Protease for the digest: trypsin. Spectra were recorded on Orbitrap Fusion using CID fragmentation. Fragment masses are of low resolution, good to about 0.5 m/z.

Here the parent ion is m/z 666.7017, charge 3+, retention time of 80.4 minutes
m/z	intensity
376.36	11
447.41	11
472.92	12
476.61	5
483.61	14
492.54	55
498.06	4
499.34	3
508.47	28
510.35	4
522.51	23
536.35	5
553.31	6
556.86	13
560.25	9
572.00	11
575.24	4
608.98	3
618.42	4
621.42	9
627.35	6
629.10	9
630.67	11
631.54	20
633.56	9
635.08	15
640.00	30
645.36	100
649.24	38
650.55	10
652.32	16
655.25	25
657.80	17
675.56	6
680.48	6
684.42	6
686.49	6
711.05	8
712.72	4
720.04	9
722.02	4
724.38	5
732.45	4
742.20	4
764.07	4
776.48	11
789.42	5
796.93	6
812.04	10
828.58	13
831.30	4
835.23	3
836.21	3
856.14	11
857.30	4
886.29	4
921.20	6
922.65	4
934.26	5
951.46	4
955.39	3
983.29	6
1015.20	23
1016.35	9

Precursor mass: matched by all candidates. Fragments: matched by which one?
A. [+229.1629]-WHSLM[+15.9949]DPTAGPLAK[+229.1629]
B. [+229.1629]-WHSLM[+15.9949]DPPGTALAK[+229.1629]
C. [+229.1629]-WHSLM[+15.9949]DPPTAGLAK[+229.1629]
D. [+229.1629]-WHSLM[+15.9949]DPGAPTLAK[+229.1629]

Option B: [+229.1629]-WHSLM[+15.9949]DPPGTALAK[+229.1629].

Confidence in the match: near certain, 99%
What each peak is: 376.36 -> y1 | 447.41 -> y2 | 492.54 -> y8 2+ | 508.47 -> b6 2+ | 553.31 -> b2 | 556.86 -> b7 2+ | 631.54 -> y4 | 684.42 -> b10 2+ | 711.05 -> b11-H2O 2+ | 720.04 -> b11 2+ | 776.48 -> b12 2+ | 812.04 -> b13 2+